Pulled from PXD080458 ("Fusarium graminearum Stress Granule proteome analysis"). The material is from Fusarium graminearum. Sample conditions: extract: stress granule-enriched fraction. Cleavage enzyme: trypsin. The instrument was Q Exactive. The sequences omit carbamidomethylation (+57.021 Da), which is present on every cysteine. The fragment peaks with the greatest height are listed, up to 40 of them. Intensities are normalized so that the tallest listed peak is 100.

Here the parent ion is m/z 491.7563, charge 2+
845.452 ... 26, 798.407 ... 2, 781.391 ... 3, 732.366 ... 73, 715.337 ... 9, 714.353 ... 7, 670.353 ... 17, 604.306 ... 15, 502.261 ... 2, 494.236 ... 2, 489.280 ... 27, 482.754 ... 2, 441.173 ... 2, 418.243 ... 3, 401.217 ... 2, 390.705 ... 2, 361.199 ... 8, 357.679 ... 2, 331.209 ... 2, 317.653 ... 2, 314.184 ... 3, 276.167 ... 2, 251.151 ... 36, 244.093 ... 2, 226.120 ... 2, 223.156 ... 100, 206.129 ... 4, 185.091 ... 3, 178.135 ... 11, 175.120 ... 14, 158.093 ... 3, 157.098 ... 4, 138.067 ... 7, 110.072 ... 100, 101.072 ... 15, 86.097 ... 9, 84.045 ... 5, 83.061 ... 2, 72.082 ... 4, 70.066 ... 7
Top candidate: HIQDASGVR (confident, 99%)
Modifications: none
Formula: C40H67N15O14
Calculated mass: 981.4992 Da
Error: -1.2 ppm
Share of listed intensity explained: 88%
Stretches of unproven order: G7-V8
Labelled peaks:
* 72.08 = imm(V)
* 84.05 = imm(Q-NH3)
* 86.10 = imm(L/I)
* 101.07 = imm(Q)
* 110.07 = imm(H)
* 157.10 = int(GV)
* 158.09 = y1-NH3
* 175.12 = y1
* 223.16 = a2
* 244.09 = int(QD)
* 251.15 = b2
* 314.18 = y3-NH3
* 317.65 = b6-H2O^2
* 331.21 = y3
* 357.68 = y7-H2O^2
* 361.20 = b3-H2O
* 401.22 = y4-NH3
* 418.24 = y4
* 482.75 = precursor-H2O^2
* 489.28 = y5
* 494.24 = b4
* 604.31 = y6
* 714.35 = y7-H2O
* 715.34 = y7-NH3
* 732.37 = y7
* 845.45 = y8